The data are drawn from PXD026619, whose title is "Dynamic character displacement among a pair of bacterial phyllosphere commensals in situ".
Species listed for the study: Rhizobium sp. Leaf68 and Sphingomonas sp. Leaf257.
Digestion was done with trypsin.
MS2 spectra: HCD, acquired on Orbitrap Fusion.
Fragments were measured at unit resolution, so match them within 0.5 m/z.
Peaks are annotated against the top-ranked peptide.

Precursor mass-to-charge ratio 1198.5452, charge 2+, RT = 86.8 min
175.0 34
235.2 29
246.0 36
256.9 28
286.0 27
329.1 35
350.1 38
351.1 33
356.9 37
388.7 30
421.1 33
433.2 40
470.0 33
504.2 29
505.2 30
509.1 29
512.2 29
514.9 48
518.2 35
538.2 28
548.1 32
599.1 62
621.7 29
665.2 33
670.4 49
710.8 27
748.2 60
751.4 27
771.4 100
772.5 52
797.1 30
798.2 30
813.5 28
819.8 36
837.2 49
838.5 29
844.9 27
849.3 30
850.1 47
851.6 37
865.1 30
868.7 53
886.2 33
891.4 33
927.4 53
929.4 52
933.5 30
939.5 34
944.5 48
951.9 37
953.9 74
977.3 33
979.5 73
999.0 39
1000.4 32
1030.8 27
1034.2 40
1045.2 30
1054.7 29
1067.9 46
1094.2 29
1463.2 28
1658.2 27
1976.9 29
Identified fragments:
175.0: y1
235.2: b2
246.0: y2
350.1: b3
421.1: b4
512.2: y4
599.1: y5
670.4: y6
710.8: y12++
771.4: y7
772.5: y7 iso1
977.3: b10
Possible peptides: {"AYDAAGADELC(cam)FLDITASHEAR": "99%"}
Modified residues: carbamidomethylation on C11
Elemental formula: C102H154N28O37S
Theoretical neutral mass: 2395.0750 Da
Mass error: +0.3 ppm
Intensity explained: 22%
Cleavages seen: 10 of 21
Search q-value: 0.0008